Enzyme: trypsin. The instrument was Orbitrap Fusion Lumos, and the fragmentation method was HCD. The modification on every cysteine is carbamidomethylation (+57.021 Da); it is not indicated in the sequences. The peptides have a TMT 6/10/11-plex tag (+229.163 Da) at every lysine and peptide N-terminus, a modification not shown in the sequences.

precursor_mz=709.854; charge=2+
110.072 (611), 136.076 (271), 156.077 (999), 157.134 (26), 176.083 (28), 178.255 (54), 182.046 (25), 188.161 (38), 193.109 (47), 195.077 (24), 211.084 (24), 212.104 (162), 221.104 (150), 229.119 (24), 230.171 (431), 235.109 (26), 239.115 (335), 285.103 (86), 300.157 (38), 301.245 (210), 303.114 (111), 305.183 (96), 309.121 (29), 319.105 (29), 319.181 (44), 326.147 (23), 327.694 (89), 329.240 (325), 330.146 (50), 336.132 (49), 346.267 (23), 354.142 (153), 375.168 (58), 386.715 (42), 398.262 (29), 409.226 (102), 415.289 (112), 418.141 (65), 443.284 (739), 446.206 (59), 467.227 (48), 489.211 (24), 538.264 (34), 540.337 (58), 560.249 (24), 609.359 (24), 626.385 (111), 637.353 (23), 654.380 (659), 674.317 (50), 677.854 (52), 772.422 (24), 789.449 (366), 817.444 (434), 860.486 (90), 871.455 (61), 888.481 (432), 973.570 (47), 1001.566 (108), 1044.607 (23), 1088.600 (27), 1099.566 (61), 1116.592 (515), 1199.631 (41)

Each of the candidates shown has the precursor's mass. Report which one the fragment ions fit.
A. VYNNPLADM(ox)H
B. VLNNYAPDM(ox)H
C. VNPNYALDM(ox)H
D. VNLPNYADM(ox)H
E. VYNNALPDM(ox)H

It is C, VNPNYALDM(ox)H.

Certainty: firm, 99%
Peak identities:
imm H: 110.072
imm Y: 136.076
y(1): 156.077
int. NP: 212.104
int. LD: 229.119
cleaved tag: 230.171
int. YA: 235.109
y(2)-CH4SO: 239.115
y(2)-H2O: 285.103
int. ALD: 300.157
a(1): 301.245
y(2): 303.114
int. NPN: 326.147
b(1): 329.240
y(3)-CH4SO: 354.142
int. PNY: 375.168
a(2): 415.289
y(3): 418.141
b(2): 443.284
int. PNYA: 446.206
y(4)-CH4SO: 467.227
int. NPNY: 489.211
y(5)-CH4SO: 538.264
b(3): 540.337
a(4): 626.385
b(4)-NH3: 637.353
b(4): 654.380
int. PNYALD: 674.317
precursor-CH4SO²⁺: 677.854
a(5): 789.449
b(5): 817.444
a(6): 860.486
b(6)-NH3: 871.455
b(6): 888.481
a(7): 973.570
b(7): 1001.566
a(8): 1088.600
b(8)-NH3: 1099.566
b(8): 1116.592
b(9)-CH4SO: 1199.631